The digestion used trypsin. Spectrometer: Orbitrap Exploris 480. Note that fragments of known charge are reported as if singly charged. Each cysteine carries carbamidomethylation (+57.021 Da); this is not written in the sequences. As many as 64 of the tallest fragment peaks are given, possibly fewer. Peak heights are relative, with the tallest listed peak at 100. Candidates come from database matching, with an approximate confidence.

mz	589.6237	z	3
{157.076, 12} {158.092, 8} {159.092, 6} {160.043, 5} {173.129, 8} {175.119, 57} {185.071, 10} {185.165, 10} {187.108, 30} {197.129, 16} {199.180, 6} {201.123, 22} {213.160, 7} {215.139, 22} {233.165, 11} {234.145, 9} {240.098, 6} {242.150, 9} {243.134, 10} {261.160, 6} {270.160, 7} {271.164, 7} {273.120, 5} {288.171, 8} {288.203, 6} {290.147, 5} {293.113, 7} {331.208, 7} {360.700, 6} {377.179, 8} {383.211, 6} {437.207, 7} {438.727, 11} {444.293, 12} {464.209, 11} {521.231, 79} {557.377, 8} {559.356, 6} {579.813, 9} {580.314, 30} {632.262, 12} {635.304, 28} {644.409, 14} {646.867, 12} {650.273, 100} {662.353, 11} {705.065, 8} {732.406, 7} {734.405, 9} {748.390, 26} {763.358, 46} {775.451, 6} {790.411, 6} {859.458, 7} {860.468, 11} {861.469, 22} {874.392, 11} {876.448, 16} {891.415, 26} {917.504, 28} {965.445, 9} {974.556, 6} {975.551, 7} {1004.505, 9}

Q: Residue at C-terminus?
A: It is arginine (R).

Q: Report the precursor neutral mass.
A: Subtract 1.00728 from the m/z and multiply the result by 3: 1765.849 Da.

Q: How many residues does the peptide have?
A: The peptide has 15 residues.

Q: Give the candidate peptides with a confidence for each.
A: N[Deamidated]VKYELQQLEGSSDR - high, 95%

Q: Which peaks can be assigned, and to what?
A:
- y1-NH3, 158.092
- y1, 175.119
- a2, 187.108
- internal-EL-CO, 215.139
- internal-LQ, 242.150
- internal-EL, 243.134
- y2-NH3, 273.120
- y2, 290.147
- internal-YE, 293.113
- y3, 377.179
- y8-H2O^2+, 437.207
- b7^2+, 438.727
- y4, 464.209
- y5, 521.231
- y6-H2O, 632.262
- b5, 635.304
- y6, 650.273
- b6, 748.390
- y7, 763.358
- y8-NH3, 874.392
- b7, 876.448
- y8, 891.415
- b8, 1004.505

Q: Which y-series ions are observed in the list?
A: y1, y2, y3, y4, y5, y6, y7 and y8.

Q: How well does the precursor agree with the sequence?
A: The expected m/z is 589.6234, making the error +0.6 ppm.

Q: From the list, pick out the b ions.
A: b5, b6, b7 and b8.

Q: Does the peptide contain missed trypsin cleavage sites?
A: Yes, 1; the enzyme did not cut after K3.